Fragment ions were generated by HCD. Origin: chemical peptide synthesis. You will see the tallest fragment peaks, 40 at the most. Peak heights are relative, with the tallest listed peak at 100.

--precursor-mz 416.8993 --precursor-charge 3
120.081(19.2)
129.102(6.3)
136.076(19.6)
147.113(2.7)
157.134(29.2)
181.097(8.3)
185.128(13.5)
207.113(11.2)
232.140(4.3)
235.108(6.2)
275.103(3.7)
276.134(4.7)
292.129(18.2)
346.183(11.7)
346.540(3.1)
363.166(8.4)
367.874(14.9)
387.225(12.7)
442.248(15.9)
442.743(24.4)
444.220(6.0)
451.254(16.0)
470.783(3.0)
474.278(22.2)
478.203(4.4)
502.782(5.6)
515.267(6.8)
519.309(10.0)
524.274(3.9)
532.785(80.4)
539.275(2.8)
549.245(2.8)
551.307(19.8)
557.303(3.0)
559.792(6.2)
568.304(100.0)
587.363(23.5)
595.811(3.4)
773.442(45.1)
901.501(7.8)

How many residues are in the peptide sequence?
Peptide length = 10 residues.

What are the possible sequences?
LAYQWLKNGR
Reliability: confident, 99%
Alternative assignments: -

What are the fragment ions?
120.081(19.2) [?]
129.102(6.3) [?]
136.076(19.6) [imm. Y]
147.113(2.7) [?]
157.134(29.2) [a2]
181.097(8.3) [?]
185.128(13.5) [b2]
207.113(11.2) [internal-AY-CO]
232.140(4.3) [y2]
235.108(6.2) [internal-AY]
275.103(3.7) [?]
276.134(4.7) [?]
292.129(18.2) [internal-YQ]
346.183(11.7) [y3]
346.540(3.1) [?]
363.166(8.4) [internal-AYQ]
367.874(14.9) [?]
387.225(12.7) [y6++]
442.248(15.9) [?]
442.743(24.4) [y7-NH3++]
444.220(6.0) [?]
451.254(16.0) [y7++]
470.783(3.0) [?]
474.278(22.2) [y4]
478.203(4.4) [?]
502.782(5.6) [?]
515.267(6.8) [?]
519.309(10.0) [?]
524.274(3.9) [y8-NH3++]
532.785(80.4) [y8++]
539.275(2.8) [?]
549.245(2.8) [internal-AYQW]
551.307(19.8) [?]
557.303(3.0) [?]
559.792(6.2) [y9-NH3++]
568.304(100.0) [y9++]
587.363(23.5) [y5]
595.811(3.4) [?]
773.442(45.1) [y6]
901.501(7.8) [y7]

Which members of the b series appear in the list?
b2.

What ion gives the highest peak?
The peak at m/z 568.304 comes from y9++, that is, the last 9 residues (AYQWLKNGR), charge 2+.